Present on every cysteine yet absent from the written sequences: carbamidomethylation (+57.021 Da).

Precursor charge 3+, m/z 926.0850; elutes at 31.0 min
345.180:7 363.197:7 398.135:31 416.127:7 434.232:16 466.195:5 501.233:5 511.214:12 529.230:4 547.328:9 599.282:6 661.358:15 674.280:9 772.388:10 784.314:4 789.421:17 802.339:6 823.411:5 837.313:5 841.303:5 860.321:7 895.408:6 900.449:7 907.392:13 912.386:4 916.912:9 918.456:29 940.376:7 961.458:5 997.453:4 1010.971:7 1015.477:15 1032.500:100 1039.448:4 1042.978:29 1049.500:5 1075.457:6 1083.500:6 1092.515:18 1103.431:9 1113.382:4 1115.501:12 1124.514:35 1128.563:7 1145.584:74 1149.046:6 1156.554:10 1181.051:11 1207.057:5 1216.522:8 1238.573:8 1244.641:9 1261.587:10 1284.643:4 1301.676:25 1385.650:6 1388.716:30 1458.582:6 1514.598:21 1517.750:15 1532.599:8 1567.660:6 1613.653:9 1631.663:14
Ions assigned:
m/z 345.180: y3-H2O
m/z 398.135: b4-H2O
m/z 434.232: y4
m/z 501.233: a5
m/z 511.214: b5-H2O
m/z 529.230: b5
m/z 661.358: y6
m/z 674.280: b6-H2O
m/z 772.388: y7-NH3
m/z 789.421: y7
m/z 823.411: y15++
m/z 837.313: b7-H2O
m/z 900.449: y8-H2O
m/z 918.456: y8
m/z 961.458: y17++
m/z 1015.477: y9-NH3
m/z 1032.500: y9
m/z 1042.978: y18++
m/z 1092.515: y19-CH4SO++
m/z 1113.382: b9-H2O
m/z 1115.501: y19-H2O++
m/z 1124.514: y19++
m/z 1128.563: y10-NH3
m/z 1145.584: y10
m/z 1181.051: y20++
m/z 1238.573: y21++
m/z 1244.641: y11
m/z 1284.643: y12-NH3
m/z 1301.676: y12
m/z 1388.716: y13
m/z 1514.598: b13-H2O
m/z 1517.750: y14
m/z 1532.599: b13
m/z 1567.660: b14-CH4SO
m/z 1613.653: b14-H2O
m/z 1631.663: b14
Proposed peptides:
- EGNDLYM[+31.9898]EM[+15.9949]KESGVINEQNLAESK (confidence 45%)
- EGNDLYM[+31.9898]EM[+15.9949]KESGVINEQNIAESK (confidence 45%)
These differ only by I and L, which have the same mass.
Observed mass: 2775.233 Da

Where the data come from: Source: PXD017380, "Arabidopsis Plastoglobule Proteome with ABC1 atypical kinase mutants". Taxonomy: Arabidopsis thaliana. Recorded for this sample: strain: Col-0; time: 2.5 weeks growth; medium: soil, 16 hour photoperiod. The digestion used trypsin. Measured on Q Exactive.